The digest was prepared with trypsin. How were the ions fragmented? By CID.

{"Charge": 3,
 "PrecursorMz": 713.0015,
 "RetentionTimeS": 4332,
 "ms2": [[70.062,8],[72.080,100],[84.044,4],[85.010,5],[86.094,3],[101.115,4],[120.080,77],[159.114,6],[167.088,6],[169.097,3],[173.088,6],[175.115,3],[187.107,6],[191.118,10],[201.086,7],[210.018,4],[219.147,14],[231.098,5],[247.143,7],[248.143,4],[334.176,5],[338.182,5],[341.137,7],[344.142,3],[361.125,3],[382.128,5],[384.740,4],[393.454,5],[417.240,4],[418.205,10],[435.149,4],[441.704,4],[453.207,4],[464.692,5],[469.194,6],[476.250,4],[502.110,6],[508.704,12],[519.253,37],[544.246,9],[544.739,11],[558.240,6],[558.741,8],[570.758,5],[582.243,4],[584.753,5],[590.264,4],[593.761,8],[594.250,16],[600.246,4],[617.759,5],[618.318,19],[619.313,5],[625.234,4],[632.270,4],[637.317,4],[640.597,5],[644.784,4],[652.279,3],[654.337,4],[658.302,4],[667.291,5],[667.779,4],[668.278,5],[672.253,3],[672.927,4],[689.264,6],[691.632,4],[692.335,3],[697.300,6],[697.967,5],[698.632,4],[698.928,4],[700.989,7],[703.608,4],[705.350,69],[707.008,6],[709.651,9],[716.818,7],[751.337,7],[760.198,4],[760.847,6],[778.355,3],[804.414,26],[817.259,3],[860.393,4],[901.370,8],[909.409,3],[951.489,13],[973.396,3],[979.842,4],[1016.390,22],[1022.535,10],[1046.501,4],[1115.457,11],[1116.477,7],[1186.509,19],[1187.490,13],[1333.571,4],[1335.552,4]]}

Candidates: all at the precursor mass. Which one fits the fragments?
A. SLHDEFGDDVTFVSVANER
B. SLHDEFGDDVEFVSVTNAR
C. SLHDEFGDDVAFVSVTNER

(C)
Counting the matched b and y ions gives 11 for A, 9 for B and 22 for C.

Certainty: 99%
Fragment matches: 418.21 is y(3), 519.25 is y(4), 618.32 is y(5), 705.35 is y(6), 804.41 is y(7), 951.49 is y(8), 476.25 is y(8)^2+, 1022.54 is y(9), 338.18 is b(3), 453.21 is b(4), 582.24 is b(5), 901.37 is b(8), 1016.39 is b(9), 508.70 is b(9)^2+, 1115.46 is b(10), 558.24 is b(10)^2+, 1186.51 is b(11), 593.76 is b(11)^2+, 1333.57 is b(12), 667.29 is b(12)^2+, 716.82 is b(13)^2+, 860.39 is b(16)^2+, 584.75 is b(11)-18^2+, 751.34 is b(14)-18^2+, 707.01 is p-18^3+, 159.11 is int VS-28, 169.10 is int VS-18, 187.11 is int VS, 219.15 is int FV-28, 247.14 is int FV, 334.18 is int FVS, 435.15 is int FGDD, 72.08 is imm(V), 84.04 is imm(E-18), 86.09 is imm(L/I), 120.08 is imm(F), 558.74 is b(10)^2+ M+1